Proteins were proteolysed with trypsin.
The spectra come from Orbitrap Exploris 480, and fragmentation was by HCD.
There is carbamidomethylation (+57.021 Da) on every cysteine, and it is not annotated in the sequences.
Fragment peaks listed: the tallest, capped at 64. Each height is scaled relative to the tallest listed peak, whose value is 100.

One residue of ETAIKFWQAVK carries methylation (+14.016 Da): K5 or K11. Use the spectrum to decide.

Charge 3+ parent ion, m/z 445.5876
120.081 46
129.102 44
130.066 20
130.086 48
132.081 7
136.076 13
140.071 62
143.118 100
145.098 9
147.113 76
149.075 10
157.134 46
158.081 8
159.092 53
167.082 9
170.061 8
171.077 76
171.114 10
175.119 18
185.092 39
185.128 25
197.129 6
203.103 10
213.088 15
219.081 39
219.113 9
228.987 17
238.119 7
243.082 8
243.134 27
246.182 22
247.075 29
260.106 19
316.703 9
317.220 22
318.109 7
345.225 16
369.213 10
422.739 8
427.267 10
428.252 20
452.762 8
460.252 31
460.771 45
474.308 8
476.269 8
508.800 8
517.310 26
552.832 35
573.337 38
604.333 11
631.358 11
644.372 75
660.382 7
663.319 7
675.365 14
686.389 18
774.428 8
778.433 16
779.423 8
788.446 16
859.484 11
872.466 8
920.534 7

Localization to K5 is in line with y1 at 147.113, y2 at 246.182 and y3 at 317.220; localization to K11 is not. ETAIK(me)FWQAVK, with K5 as the site.

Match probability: 0.90
Fragment ions: 147.113 y1 | 246.182 y2 | 317.220 y3 | 631.358 y5 | 778.433 y6 | 920.534 y7 | 460.771 y7++ | 517.310 y8++ | 552.832 y9++ | 129.102 y1-H2O | 130.086 y1-NH3 | 427.267 y4-H2O | 428.252 y4-NH3 | 508.800 y8-NH3++ | 213.088 b2-H2O | 686.389 b6-H2O | 872.466 b7-H2O | 203.103 a2 | 474.308 internal AIK(me)F | 476.269 internal K(me)FW | 120.081 imm. F | 159.092 imm. W